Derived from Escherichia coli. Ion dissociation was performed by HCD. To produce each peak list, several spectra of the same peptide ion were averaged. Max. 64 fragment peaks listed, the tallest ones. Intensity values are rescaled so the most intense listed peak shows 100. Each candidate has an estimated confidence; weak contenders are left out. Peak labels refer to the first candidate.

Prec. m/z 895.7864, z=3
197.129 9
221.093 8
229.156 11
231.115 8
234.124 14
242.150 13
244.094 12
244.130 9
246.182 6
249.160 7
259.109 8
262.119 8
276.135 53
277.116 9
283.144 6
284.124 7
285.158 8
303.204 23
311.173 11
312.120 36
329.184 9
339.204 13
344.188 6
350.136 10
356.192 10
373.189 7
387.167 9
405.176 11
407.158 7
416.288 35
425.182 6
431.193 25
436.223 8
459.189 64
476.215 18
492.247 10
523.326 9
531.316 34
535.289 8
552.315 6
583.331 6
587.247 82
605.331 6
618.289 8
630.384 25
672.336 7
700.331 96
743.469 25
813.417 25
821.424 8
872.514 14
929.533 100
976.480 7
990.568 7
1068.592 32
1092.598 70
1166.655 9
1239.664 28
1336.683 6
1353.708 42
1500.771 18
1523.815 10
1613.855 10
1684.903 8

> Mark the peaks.
246.182 [y2 +VK]; 303.204 [y3 +G]; 416.288 [y4 +L]; 531.316 [y5 +D]; 630.384 [y6 +V]; 743.469 [y7 +L]; 872.514 [y8 +E]; 929.533 [y9 +G]; 1092.598 [y10 +Y]; 1239.664 [y11 +F]; 1353.708 [y12 +N]; 1523.815 [y14 +GI]; 312.120 [b3 +Q[Gln->pyro-Glu]AE]; 459.189 [b4 +F]; 587.247 [b5 +Q]; 700.331 [b6 +I]; 813.417 [b7 +L]; 976.480 [b8 +Y]; 229.156 [y2-NH3]; 1336.683 [y12-NH3]; 284.124 [a3]; 431.193 [a4]; 672.336 [a6]; 221.093 [internal YG]; 234.124 [internal NF-CO]; 242.150 [internal QI]; 244.094 [internal GEG]; 259.109 [internal EF-H2O]; 262.119 [internal NF]; 276.135 [internal FQ]; 277.116 [internal EF]; 285.158 [internal GIN]; 350.136 [internal YGE]; 387.167 [internal EFQ-H2O]; 405.176 [internal EFQ]; 407.158 [internal YGEG]; 425.182 [internal NFY]; 476.215 [internal AEFQ]

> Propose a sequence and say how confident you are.
Q[Gln->pyro-Glu]AEFQILYGEGINFYGELVDLGVK - firm, 99%

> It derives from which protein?
Protein RecA (recA, P0A7G6), residues 258 to 281.

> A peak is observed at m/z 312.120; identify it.
You are looking at b3 at m/z 312.120, which corresponds to the first 3 residues (QAE), charge 1+.

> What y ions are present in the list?
y2, y3, y4, y5, y6, y7, y8, y9, y10, y11, y12 and y14.

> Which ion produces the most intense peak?
The peak at m/z 929.533 comes from y9, that is, the last 9 residues (GELVDLGVK), charge 1+.